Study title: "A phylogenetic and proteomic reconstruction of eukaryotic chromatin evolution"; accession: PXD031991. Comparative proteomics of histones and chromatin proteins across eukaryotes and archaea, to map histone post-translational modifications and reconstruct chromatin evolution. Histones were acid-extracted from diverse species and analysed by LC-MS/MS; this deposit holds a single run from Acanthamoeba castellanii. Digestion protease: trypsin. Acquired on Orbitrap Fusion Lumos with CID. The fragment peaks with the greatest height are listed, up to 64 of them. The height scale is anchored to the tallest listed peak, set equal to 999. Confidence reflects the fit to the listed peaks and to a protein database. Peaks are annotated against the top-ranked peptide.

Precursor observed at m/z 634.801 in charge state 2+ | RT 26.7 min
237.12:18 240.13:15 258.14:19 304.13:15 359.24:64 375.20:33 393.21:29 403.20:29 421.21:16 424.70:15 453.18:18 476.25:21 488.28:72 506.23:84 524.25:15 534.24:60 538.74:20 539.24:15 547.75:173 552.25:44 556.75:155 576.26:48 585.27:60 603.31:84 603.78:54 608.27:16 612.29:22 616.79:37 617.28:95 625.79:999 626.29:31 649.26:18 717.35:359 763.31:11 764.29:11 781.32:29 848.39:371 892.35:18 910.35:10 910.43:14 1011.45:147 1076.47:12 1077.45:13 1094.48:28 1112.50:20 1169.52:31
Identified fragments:
359.24 → y2 +K(prop)R
488.28 → y3 +E
603.31 → y4 +D
717.35 → y5 +N
848.39 → y6 +M
424.70 → y6++
1011.45 → y7 +Y
506.23 → y7++
1112.50 → y8 +T
556.75 → y8++
1169.52 → y9 +G
585.27 → y9++
258.14 → b3 +VGT
421.21 → b4 +Y
552.25 → b5 +M
781.32 → b7 +ND
1094.48 → b9 +EK(prop)
547.75 → b9++
576.26 → y9-H2O++
240.13 → b3-H2O
403.20 → b4-H2O
534.24 → b5-H2O
649.26 → b6-NH3
763.31 → b7-H2O
764.29 → b7-NH3
892.35 → b8-H2O
1076.47 → b9-H2O
1077.45 → b9-NH3
538.74 → b9-H2O++
393.21 → a4
524.25 → a5
625.79 → p-H2O++
626.29 → p-NH3++
453.18 → internal GTYM
Candidates, best first:
1. VGTYMNDEK(prop)R	more likely than not
Neutral mass: 1267.587 Da